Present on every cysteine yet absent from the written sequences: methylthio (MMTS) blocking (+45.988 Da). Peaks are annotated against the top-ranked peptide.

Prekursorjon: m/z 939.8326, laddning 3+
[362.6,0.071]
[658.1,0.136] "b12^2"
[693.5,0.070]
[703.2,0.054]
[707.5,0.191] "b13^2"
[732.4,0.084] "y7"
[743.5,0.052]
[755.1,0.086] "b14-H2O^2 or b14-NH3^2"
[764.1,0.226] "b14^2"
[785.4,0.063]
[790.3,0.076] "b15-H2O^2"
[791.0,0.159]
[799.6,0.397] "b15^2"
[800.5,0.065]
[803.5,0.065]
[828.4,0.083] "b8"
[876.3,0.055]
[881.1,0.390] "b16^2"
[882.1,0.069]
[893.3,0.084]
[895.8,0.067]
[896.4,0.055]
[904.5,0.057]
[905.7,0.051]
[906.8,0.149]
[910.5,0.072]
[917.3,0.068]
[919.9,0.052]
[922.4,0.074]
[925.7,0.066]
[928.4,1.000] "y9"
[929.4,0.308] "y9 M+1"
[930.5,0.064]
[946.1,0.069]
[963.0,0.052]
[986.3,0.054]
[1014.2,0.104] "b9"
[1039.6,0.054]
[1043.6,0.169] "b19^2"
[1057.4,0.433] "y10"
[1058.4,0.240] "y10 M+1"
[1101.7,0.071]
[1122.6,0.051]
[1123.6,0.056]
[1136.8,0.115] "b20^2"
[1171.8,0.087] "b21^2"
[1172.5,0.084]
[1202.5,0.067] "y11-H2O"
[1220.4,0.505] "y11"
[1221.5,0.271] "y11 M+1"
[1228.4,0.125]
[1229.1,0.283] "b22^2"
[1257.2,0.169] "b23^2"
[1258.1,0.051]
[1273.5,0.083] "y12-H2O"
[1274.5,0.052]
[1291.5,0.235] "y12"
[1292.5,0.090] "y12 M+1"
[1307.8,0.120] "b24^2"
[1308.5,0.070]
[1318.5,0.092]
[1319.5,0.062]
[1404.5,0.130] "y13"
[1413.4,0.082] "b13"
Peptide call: ALADKITDWSNVVLAYEPVWAIGTGK
How sure: confident
Error: +0.4 ppm
Explained intensity: 71%
Backbone bonds with an ion: 14 of 25
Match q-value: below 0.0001
Measured neutral mass: 2816.476 Da
Order not shown by the fragments: A1-D8, S10-V12, P18-V19, G25-K26

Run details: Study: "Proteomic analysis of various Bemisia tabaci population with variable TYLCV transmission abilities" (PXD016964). The sample was sourced from Bemisia tabaci. The sample: material: whole adult insects; medium: cotton seedlings. Enzyme used for proteolysis: trypsin. What were the spectra measured on? LTQ Orbitrap Velos. Expect fragment mass errors of up to 0.5 m/z.